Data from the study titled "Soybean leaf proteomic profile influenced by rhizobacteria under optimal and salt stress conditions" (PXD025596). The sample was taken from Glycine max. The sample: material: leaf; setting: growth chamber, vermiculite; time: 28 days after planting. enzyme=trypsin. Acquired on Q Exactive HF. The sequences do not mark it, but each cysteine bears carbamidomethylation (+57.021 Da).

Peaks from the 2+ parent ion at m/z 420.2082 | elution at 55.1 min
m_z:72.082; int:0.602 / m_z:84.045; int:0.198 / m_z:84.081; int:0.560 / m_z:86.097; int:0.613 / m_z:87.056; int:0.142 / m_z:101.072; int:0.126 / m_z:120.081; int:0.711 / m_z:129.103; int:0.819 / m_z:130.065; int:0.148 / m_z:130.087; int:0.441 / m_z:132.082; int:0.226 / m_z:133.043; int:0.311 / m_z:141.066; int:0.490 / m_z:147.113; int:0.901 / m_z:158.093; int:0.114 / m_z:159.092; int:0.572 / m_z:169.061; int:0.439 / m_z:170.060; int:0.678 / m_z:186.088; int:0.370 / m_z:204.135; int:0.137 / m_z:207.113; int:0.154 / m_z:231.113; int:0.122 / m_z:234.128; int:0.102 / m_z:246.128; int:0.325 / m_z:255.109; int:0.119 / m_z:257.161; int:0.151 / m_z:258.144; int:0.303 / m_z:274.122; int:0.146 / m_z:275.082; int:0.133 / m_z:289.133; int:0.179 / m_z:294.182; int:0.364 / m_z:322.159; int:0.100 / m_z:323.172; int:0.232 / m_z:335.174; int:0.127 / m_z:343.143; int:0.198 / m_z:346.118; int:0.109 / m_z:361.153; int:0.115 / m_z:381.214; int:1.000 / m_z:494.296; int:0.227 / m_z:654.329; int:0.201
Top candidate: ANCISFK
How sure: confident
Elemental formula: C36H58N10O11S | Monoisotopic mass: 838.4007 Da | Explained intensity: 63% | Bond coverage: 5 of 6 | Precursor neutral mass: 838.402 Da | Order not fixed by the main ion series: A1-N2
Fragment assignments: 84.081 (immonium K-17) | 86.097 (immonium L/I) | 87.056 (immonium N) | 120.081 (immonium F) | 129.103 (y1-18) | 130.087 (y1-17) | 133.043 (immonium C(cam)) | 147.113 (y1) | 158.093 (a2) | 169.061 (b2-17) | 186.088 (b2) | 246.128 (int(CI-28)) | 274.122 (int(CI)) | 275.082 (int(NC)) | 294.182 (y2) | 343.143 (int(CIS-18)) | 346.118 (b3) | 361.153 (int(CIS)) | 381.214 (y3) | 494.296 (y4) | 654.329 (y5)